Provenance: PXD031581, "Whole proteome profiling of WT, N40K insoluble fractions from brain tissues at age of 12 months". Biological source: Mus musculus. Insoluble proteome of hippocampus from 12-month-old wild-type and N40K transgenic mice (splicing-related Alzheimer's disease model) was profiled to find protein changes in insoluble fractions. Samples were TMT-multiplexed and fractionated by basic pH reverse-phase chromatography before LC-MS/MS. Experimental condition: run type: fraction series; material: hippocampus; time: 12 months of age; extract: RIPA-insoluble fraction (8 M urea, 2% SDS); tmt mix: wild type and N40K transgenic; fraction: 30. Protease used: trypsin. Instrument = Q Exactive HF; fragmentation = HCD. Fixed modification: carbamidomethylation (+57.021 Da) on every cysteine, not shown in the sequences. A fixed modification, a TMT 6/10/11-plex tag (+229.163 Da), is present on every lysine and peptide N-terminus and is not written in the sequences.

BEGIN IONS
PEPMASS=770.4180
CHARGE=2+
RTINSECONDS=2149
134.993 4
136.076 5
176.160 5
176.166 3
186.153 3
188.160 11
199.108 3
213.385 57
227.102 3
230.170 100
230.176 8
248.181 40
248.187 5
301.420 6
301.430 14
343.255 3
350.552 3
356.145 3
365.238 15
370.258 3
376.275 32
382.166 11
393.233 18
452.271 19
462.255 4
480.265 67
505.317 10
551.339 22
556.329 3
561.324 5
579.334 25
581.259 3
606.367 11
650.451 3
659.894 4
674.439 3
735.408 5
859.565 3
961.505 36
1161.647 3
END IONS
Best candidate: YSVPEETEK
Reliability: 99%
Mods: only the fixed ones; Formula: C63[13C]8H112N12[15N]2O23; Monoisotopic mass: 1538.8234 Da; Share of listed intensity explained: 66%; Bond coverage: 7 of 8; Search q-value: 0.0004; Protein match: Protocadherin gamma A9 (Pcdhga9, Q91XX9); Residues: 34-42; Protein's organism: Mus musculus; Neutral mass: 1538.821 Da; Stretches of unproven order: P4-E5
Peak annotations: 230.170 [whole tag] | 480.265 [b(2)] | 961.505 [y(6)] | 376.275 [y(1)] | 579.334 [b(3)] | 551.339 [a(3)] | 452.271 [a(2)] | 393.233 [b(1)] | 365.238 [a(1)] | 606.367 [y(3)] | 505.317 [y(2)] | 735.408 [y(4)] | 561.324 [b(3)-H2O] | 136.076 [imm(Y)] | 462.255 [b(2)-H2O] | 227.102 [internal-PE] | 199.108 [internal-PE-CO] | 356.145 [internal-PEE]